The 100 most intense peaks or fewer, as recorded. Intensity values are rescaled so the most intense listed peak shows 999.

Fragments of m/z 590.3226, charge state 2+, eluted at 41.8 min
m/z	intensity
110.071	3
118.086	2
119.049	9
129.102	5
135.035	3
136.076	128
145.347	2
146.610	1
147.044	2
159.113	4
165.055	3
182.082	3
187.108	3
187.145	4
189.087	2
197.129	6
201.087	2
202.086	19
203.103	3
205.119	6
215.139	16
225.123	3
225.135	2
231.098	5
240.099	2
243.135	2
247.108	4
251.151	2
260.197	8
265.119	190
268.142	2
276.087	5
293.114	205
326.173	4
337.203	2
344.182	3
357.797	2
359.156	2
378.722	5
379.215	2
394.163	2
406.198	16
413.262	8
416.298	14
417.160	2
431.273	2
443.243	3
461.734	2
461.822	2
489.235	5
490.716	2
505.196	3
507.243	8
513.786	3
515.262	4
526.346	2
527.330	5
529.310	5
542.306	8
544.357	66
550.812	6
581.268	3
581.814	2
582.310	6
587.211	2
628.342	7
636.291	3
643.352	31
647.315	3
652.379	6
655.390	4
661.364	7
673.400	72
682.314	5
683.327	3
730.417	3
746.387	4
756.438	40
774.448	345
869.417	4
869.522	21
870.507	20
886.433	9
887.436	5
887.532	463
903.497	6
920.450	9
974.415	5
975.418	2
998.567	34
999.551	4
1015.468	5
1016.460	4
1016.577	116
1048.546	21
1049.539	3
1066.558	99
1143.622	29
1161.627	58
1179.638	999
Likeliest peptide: YEITEQRKI, 0.99
Formula: C52H86N14O17
Backbone bonds with an ion: 8 of 8
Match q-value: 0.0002
Protein match: Large ribosomal subunit protein eL6 (RPL6, Q02878)
Residues: 240-248
Species: Homo sapiens
Residues whose order the peaks leave open: none
Annotation:
- 260.197: y2
- 416.298: y3
- 544.357: y4
- 673.400: y5
- 337.203: y5++
- 774.448: y6
- 887.532: y7
- 1016.577: y8
- 293.114: b2
- 406.198: b3
- 507.243: b4
- 636.291: b5
- 920.450: b7
- 1048.546: b8
- 526.346: y4-H2O
- 527.330: y4-NH3
- 655.390: y5-H2O
- 756.438: y6-H2O
- 378.722: y6-H2O++
- 379.215: y6-NH3++
- 869.522: y7-H2O
- 870.507: y7-NH3
- 998.567: y8-H2O
- 999.551: y8-NH3
- 489.235: b4-H2O
- 265.119: a2
- 581.814: precursor-NH3++
- 1179.638: precursor
- 187.145: int. IT-CO
- 197.129: int. IT-H2O
- 203.103: int. TE-CO
- 215.139: int. IT
- 225.123: int. EI-H2O
- 231.098: int. TE
- 243.135: int. EI
- 326.173: int. EIT-H2O
- 344.182: int. EIT
- 359.156: int. TEQ
- 413.262: int. QRK
- 515.262: int. TEQR
- 542.306: int. EQRK
- 136.076: immonium Y

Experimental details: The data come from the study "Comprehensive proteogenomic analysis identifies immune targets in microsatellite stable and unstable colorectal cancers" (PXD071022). Sample species: Homo sapiens. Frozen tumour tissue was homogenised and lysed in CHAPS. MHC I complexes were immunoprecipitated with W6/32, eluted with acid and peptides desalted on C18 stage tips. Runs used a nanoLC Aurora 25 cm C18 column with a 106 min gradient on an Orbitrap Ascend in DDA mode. Sample conditions: material: primary tumor tissue (large intestine); clinical group: mucinous adenocarcinoma; extract: HLA class I peptides (W6/32 immunoprecipitation). The samples were not digested with a protease. Recorded on Orbitrap Ascend.